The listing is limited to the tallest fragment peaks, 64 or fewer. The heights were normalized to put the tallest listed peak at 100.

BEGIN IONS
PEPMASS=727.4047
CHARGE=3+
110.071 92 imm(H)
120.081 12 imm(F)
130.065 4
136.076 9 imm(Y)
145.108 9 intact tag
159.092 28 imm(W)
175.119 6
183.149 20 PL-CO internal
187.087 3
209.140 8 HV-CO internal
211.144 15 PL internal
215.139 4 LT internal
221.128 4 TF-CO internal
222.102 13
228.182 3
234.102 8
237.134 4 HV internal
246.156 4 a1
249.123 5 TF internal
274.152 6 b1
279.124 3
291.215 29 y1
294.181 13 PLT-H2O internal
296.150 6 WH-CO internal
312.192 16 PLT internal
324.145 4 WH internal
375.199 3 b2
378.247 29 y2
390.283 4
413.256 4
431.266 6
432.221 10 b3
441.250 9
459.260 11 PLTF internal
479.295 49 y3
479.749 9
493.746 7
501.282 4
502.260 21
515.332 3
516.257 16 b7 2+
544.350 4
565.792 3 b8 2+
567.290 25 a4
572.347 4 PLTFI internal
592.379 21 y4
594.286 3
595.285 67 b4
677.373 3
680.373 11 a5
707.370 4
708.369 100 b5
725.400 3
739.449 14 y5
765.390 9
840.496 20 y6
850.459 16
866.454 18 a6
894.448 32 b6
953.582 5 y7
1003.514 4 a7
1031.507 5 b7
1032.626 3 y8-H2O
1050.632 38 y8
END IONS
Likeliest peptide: [iTRAQ4plex]-ETGYLWHVPLTFITSK[iTRAQ4plex]
Probability correct: 0.99
Modifications: an iTRAQ 4-plex tag on the N-terminus and an iTRAQ 4-plex tag on K16
Theoretical neutral mass: 2179.1921 Da
Cleavages seen: 15 of 15
Species: Mus musculus
Observed mass: 2179.192 Da
Termini: one end was not made by the enzyme

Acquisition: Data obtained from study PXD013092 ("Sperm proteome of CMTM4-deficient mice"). Material from Mus musculus was analysed. Digestion enzyme: trypsin. MS used: Q Exactive.